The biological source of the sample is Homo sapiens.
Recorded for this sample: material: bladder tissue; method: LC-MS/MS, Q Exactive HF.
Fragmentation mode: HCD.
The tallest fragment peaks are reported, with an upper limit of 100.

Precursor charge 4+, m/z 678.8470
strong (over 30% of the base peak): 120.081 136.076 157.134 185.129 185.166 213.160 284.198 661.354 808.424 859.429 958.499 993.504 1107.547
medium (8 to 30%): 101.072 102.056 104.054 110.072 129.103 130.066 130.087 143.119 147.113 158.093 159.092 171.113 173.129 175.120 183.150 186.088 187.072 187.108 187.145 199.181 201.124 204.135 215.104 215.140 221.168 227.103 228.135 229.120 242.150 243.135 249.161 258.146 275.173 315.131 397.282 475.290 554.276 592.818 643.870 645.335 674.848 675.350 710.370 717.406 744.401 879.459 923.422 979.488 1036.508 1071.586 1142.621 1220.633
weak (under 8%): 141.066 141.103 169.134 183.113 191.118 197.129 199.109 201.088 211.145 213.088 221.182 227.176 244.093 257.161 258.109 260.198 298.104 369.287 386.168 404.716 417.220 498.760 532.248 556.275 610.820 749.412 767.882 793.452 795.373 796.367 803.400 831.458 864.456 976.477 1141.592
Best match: AIVSQHDLDQLQADAINAFGESLQK via the M+1 peak (confidence 90%)
Mods: none
Elemental formula: C117H187N33O41
Intensity explained: 62%
Cleavages seen: 17 of 24
Protein match: Nuclear pore complex protein Nup205 (NUP205, Q92621)
Location: 1953-1977
Taxon: Homo sapiens
Neutral mass: 2711.359 Da (M+1 peak)
Assignments: 147.113 y1 | 275.173 y2 | 475.290 y4 | 661.354 y6 | 808.424 y7 | 404.716 y7++ | 879.459 y8 | 993.504 y9 | 185.129 b2 | 284.198 b3 | 864.456 b8 | 979.488 b9 | 1107.547 b10 | 554.276 b10++ | 1220.633 b11 | 610.820 b11++ | 674.848 b12++ | 710.370 b13++ | 767.882 b14++ | 803.400 b15++ | 129.103 y1-H2O | 130.087 y1-NH3 | 257.161 y2-H2O | 258.146 y2-NH3 | 976.477 y9-NH3 | 157.134 a2 | 158.093 int(NA-CO) | 173.129 int(SL-CO) | 183.113 int(SL-H2O) | 185.166 int(IV-CO) | 186.088 int(NA) | 187.072 int(AD) | 187.108 int(VS) | 201.124 int(SL) | 213.160 int(IV) | 228.135 int(IN) | 229.120 int(DL) | 242.150 int(QL) | 244.093 int(DQ) | 258.109 int(ADA) | 315.131 int(QAD) | 386.168 int(QADA) | 101.072 imm. Q | 102.056 imm. E | 110.072 imm. H | 120.081 imm. F | 675.350 b12++ iso1